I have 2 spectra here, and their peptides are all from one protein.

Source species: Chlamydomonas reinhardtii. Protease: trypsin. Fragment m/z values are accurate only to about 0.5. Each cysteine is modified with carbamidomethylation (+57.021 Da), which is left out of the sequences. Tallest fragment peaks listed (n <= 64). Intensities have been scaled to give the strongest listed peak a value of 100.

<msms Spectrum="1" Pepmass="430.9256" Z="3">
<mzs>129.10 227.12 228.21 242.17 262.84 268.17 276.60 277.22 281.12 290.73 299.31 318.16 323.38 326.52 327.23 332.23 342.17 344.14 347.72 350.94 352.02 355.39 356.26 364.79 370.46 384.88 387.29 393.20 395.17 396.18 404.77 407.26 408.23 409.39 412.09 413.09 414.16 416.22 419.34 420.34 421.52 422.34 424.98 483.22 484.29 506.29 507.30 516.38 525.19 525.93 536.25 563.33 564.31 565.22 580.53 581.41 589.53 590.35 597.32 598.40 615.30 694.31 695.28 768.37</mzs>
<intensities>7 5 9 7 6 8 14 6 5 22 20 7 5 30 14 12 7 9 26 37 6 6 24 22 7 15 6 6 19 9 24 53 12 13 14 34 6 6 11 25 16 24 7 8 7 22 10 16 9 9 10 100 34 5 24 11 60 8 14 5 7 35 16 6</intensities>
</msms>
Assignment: LKQLNMGVFLK
Match confidence: 99%
Explained peaks: 407.26 (y3); 506.29 (y4); 563.33 (y5); 694.31 (y6); 347.72 (y6^2+); 404.77 (y7^2+); 525.19 (y9^2+); 589.53 (y10^2+); 483.22 (b4); 597.32 (b5); 299.31 (b5^2+); 364.79 (b6^2+); 516.38 (b9^2+); 129.10 (y1-18); 768.37 (b7-17); 342.17 (a3); 408.23 (y3 M+1); 507.30 (y4 M+1); 564.31 (y5 M+1); 598.40 (b5 M+1); 695.28 (y6 M+1)

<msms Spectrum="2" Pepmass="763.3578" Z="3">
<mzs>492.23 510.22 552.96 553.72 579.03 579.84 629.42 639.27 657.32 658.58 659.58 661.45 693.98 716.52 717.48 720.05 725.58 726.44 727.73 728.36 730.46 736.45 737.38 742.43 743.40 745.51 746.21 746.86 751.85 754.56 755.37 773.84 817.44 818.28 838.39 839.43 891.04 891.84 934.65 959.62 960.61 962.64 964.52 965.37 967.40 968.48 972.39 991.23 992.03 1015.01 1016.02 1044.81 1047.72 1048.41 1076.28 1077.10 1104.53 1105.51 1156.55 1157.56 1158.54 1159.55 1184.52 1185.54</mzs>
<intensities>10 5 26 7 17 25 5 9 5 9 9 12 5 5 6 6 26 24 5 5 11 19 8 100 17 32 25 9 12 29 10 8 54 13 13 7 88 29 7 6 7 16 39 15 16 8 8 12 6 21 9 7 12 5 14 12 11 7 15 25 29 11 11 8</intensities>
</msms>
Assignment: HGLICM[+15.9949]EDLVHEIYTCGPK
Match confidence: 99%
Explained peaks: 838.39 (y7); 967.40 (y8); 1104.53 (y9); 552.96 (y9^2+); 716.52 (y12^2+); 934.65 (y15^2+); 991.23 (y16^2+); 1047.72 (y17^2+); 1076.28 (y18^2+); 728.36 (b6); 972.39 (b8); 1184.52 (b10); 661.45 (b11^2+); 968.48 (y8 M+1); 1105.51 (y9 M+1)

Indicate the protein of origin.
60S ribosomal protein L7 (CHLRE_12g537800v5, A0A2K3D598).

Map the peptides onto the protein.
LKQLNMGVFLK (105-115), HGLICMEDLVHEIYTCGPK (173-191).

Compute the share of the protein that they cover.
In residues: 30 of 239, or 13%.